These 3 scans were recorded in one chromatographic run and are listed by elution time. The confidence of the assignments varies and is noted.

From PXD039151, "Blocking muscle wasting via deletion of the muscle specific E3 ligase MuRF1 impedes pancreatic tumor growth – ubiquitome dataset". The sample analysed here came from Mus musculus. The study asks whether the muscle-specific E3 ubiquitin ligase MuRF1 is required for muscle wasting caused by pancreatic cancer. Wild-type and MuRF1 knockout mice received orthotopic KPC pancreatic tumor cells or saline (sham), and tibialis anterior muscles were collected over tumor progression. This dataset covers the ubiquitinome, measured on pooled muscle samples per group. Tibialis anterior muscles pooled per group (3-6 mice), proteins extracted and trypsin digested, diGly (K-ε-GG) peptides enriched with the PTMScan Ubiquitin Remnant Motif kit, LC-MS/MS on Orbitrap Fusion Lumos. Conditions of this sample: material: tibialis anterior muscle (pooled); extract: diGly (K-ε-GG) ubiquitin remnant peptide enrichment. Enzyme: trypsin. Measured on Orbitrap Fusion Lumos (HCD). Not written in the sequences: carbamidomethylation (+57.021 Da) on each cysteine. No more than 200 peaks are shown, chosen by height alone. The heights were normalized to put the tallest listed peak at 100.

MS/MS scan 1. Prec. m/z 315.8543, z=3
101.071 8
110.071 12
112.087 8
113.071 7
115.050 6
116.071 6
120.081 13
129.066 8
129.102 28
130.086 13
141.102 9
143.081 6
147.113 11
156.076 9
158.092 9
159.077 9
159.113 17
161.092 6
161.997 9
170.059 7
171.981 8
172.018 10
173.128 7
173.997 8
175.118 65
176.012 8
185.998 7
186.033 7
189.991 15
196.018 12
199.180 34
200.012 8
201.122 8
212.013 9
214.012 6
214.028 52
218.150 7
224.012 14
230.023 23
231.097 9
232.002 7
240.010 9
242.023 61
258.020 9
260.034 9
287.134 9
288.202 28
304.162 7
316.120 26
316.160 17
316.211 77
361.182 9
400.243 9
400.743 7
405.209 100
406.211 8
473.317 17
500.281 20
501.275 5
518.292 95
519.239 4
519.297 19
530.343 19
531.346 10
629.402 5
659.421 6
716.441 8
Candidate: AGTSVK(gg)LR
Conf.: 90%
What each peak is: 101.071 [a_2+], 112.087 [imm. R-NH3], 129.066 [b_2+], 158.092 [y_1-NH3+], 175.118 [y_1+], 288.202 [y_2+], 400.243 [y_6-H2O++], 400.743 [y_6-H2O++ isotope], 530.343 [y_3+], 531.346 [y_3+ isotope], 629.402 [y_4+], 716.441 [y_5+]

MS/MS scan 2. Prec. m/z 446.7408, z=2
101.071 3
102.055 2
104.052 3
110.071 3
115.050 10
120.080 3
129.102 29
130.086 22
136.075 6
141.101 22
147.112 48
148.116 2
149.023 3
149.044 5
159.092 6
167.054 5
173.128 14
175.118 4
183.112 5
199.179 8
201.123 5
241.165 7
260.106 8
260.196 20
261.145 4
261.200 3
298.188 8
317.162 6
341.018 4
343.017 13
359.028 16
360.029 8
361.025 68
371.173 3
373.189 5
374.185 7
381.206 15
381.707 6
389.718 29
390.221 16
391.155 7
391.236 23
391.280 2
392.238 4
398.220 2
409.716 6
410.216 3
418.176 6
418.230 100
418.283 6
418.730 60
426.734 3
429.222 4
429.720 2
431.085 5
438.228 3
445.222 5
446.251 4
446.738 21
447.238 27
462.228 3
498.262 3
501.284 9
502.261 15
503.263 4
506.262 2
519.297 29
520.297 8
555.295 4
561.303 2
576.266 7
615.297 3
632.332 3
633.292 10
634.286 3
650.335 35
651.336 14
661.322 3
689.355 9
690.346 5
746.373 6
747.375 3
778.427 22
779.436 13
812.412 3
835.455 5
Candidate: NKSSDTLK
Conf.: 45%
Close rivals: something unlisted 55%
What each peak is: 129.102 [y_1-H2O+], 130.086 [y_1-NH3+], 147.112 [y_1+], 148.116 [y_1+ isotope], 260.196 [y_2+], 261.200 [y_2+ isotope], 381.206 [y_7-NH3++], 381.707 [y_7-NH3++ isotope], 389.718 [y_7++], 390.221 [y_7++ isotope], 438.228 [prec-NH3++], 446.738 [prec++], 650.335 [y_6+], 651.336 [y_6+ isotope], 746.373 [b_7+], 747.375 [b_7+ isotope], 778.427 [y_7+], 779.436 [y_7+ isotope]

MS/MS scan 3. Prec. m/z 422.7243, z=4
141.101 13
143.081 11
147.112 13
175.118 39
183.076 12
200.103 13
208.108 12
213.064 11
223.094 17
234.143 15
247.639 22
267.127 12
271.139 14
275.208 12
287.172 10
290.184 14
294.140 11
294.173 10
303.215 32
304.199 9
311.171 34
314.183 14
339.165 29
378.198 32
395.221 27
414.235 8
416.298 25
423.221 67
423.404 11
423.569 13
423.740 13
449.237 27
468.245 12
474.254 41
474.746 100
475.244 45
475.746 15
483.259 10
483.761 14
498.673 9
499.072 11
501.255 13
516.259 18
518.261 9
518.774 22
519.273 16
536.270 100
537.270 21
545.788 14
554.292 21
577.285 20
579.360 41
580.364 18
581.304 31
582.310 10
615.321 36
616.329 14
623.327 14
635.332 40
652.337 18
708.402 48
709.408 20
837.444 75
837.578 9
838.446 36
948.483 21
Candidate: no confident match